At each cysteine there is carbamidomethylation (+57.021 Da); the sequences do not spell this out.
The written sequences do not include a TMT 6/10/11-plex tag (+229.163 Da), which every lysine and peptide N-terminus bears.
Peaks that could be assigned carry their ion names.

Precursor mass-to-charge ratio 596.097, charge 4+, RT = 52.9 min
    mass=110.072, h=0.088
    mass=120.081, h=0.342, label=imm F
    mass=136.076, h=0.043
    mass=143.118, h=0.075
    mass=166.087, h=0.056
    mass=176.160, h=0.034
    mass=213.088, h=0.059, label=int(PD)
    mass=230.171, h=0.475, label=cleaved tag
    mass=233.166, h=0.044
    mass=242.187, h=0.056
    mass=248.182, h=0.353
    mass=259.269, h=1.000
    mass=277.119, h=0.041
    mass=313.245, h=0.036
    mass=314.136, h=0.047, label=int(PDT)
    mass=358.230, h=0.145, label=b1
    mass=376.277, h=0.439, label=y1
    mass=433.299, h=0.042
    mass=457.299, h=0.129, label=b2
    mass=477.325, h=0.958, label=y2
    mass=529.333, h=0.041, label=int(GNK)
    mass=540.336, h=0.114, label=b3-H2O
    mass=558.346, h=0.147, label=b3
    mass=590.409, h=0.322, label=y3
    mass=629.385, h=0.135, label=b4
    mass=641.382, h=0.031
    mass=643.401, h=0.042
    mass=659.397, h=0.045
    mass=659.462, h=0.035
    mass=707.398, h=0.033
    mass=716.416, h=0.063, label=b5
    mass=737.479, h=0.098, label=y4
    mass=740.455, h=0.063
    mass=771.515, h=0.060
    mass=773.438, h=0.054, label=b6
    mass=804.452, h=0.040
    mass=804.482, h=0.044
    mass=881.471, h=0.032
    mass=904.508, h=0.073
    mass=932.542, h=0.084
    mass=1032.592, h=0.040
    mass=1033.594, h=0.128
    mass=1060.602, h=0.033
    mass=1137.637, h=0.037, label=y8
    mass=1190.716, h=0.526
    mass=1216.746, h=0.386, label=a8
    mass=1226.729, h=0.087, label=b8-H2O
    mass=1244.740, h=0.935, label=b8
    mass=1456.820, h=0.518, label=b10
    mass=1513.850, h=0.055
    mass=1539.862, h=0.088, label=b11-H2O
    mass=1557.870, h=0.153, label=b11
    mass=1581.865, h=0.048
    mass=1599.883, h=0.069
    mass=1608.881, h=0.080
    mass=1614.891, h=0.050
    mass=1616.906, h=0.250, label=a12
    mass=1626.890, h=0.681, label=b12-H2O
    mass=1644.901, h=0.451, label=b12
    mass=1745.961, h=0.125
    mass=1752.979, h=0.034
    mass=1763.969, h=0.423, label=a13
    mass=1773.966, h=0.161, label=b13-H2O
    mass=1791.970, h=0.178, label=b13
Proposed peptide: QVTASGNKPDTSFITK - low, 50%; or QVTASGNKPDTSFLTK - low, 50%
These differ only by I and L, which have the same mass.
Neutral mass: 2380.359 Da

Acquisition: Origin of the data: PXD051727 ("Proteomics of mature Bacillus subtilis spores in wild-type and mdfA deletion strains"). The sample was taken from Bacillus subtilis PY79. Sample details: strain: PY79; material: mature spores; extract: high pH reversed-phase peptide fraction; fraction: 6. Peptides were produced with trypsin as the protease. The mass spectrometer was Orbitrap Fusion.